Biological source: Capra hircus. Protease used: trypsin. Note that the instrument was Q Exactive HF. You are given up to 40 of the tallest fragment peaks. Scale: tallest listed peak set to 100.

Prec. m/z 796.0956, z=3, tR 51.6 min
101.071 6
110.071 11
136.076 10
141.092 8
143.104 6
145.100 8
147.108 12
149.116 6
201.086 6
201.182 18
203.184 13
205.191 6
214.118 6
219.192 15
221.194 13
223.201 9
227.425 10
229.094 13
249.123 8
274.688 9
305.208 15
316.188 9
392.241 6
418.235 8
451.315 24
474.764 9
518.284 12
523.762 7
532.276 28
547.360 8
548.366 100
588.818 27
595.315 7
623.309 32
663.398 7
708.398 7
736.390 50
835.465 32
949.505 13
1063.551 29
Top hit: (itraq8)-SGC(pam)IVNNLAEFTVDPK(itraq8), 75%
Precursor neutral mass: 2385.265 Da
Fragment assignments:
201.086: AE internal
214.118: VN internal
229.094: NN internal
249.123: FT internal
274.688: y_2++
392.241: b_1
451.315: y_1
548.366: y_2
595.315: a_3
623.309: b_3
663.398: y_3
708.398: a_4
736.390: b_4
835.465: b_5
949.505: b_6
1063.551: b_7